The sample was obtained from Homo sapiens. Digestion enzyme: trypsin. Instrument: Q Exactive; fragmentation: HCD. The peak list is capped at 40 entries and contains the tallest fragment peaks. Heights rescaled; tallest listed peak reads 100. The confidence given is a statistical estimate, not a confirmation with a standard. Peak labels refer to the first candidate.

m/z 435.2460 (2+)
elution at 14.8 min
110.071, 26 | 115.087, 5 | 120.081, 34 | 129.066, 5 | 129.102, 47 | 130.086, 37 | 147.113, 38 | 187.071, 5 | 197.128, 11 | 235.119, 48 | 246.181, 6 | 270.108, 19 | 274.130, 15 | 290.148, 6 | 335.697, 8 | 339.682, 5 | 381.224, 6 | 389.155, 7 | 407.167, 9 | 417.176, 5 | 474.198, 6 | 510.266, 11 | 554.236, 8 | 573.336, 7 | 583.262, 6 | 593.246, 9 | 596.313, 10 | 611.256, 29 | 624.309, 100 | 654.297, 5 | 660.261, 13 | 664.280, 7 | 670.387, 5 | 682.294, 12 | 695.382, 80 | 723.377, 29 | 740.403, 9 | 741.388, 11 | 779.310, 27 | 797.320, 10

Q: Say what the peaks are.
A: 129.102 = y1-18; 130.086 = y1-17; 147.113 = y1; 197.128 = a2; 246.181 = y2; 381.224 = b3; 510.266 = b4; 596.313 = a5; 624.309 = b5; 695.382 = a6; 723.377 = b6

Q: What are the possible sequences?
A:
* [-17.0265]-QLRENVK | 98%

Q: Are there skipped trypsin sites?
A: Count: 1. Location: after R3.